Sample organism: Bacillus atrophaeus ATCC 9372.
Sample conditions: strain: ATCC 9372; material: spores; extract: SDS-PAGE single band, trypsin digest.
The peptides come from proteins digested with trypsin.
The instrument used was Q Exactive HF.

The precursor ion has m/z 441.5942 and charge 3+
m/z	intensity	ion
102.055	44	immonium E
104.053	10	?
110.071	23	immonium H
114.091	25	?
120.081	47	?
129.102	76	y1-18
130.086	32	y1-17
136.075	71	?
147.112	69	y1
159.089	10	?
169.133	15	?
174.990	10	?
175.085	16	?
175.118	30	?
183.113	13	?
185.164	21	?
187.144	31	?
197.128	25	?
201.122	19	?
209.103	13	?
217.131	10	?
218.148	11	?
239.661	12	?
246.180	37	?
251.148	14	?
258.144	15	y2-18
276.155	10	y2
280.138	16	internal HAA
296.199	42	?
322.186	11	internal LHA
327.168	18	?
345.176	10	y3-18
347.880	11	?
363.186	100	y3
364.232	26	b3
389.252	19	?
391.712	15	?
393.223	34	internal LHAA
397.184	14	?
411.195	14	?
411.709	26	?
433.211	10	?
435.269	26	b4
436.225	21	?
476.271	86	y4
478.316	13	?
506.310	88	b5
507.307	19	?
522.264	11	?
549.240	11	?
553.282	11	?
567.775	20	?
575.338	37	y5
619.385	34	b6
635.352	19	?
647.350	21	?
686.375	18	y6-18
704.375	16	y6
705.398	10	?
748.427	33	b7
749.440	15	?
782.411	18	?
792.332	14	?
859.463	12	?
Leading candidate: ILHAAIEVISEK
Assignment confidence: almost certain, 99%
PTMs: none
Monoisotopic mass: 1321.7606 Da
Backbone bonds with an ion: 9 of 11
Residues the ladder does not order: I1-H3